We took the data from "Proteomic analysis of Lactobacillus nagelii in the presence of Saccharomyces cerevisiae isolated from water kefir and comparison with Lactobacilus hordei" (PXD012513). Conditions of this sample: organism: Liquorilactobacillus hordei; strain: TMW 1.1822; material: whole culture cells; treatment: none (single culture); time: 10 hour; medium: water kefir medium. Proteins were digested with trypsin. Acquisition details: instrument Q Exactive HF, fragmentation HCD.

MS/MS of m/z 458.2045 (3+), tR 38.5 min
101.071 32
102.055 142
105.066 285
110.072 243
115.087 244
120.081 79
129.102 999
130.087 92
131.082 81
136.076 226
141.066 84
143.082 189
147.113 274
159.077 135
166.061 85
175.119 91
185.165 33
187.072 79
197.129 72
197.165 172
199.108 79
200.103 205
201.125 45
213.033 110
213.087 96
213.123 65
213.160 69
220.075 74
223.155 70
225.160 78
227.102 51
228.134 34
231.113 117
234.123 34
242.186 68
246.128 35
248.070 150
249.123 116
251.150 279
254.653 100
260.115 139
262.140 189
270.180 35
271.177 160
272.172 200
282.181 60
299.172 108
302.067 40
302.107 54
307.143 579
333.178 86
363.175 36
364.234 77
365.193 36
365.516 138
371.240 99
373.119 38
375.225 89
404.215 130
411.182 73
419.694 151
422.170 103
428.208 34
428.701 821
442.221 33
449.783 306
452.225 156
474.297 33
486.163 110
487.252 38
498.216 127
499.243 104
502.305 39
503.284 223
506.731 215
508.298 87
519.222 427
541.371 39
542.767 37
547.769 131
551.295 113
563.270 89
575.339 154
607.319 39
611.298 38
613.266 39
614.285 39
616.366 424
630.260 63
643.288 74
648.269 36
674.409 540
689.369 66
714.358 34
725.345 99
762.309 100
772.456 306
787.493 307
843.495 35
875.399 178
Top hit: SC[+57.0215]IHLNEPDC[+57.0215]K (near certain)
Elemental formula: C55H89N17O20S2
Theoretical neutral mass: 1371.5911 Da
Precursor error: +0.4 ppm
Explained intensity: 32%
Protein: Small ribosomal subunit biogenesis GTPase RsgA (rsgA, A0A3Q8CYD8)
Measured neutral mass: 1371.592 Da
Order not fixed by the main ion series: none
Labelled peaks: imm E (102.055), imm H (110.072), y1-H2O (129.102), y1-NH3 (130.087), y1 (147.113), a2 (220.075), b2 (248.070), y4 2+ (260.115), y2 (307.143), b6 2+ (363.175), int. IHL (364.234), int. HLN (365.193), int. PDC[+57.0215] (373.119), int. C[+57.0215]IH (411.182), y3 (422.170), b4 (498.216), y8 2+ (506.731), y4 (519.222), y9 2+ (563.270), b5 (611.298), y5-H2O (630.260), y10 2+ (643.288), y5 (648.269), b6 (725.345), y6 (762.309), y7 (875.399)
Likely interfering peptide: AAGVIVAADK/2 at m/z 457.77, with b2 (143.082), b3 (200.103), y2 (262.140), b4 (299.172), y3 (333.178), y4 (404.215), y5 (503.284), y6 (616.366), y8 (772.456), y9 (843.495)